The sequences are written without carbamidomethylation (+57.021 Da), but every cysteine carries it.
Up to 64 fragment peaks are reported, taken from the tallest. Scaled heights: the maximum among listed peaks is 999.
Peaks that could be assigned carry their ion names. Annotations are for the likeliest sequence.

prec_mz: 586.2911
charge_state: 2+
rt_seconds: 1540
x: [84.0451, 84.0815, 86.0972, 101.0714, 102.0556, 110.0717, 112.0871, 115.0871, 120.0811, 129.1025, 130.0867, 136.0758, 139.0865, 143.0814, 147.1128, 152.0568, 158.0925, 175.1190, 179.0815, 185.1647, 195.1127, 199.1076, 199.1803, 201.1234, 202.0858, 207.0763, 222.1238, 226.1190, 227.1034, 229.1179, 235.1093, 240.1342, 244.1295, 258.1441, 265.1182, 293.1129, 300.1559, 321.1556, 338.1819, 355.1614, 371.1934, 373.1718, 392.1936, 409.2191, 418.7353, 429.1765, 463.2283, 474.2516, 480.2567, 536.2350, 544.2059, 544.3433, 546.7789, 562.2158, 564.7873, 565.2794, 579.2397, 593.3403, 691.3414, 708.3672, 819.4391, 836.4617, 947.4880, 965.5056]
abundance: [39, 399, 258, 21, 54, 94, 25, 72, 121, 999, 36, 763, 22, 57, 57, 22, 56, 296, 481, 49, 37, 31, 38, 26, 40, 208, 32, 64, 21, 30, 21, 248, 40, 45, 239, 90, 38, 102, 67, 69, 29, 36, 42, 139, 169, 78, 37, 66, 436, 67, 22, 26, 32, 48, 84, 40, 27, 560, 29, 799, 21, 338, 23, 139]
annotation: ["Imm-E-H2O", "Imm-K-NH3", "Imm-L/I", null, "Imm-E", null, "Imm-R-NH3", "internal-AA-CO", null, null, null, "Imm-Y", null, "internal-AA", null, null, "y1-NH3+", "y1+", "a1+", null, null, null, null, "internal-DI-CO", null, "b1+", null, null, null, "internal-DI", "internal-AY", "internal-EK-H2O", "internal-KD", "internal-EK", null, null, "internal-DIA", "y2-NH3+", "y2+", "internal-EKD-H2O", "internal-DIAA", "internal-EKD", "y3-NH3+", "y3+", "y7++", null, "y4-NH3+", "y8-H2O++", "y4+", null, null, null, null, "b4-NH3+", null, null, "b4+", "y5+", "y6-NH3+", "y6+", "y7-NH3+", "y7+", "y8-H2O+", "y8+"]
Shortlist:
1) (+43.01)-YEKDIAAYR, 0.99
Mass error: +0.6 ppm | Share of listed intensity explained: 73% | Order not shown by the fragments: none

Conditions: Species sampled: Homo sapiens. The proteins were cleaved with trypsin. Fragmentation mode: HCD.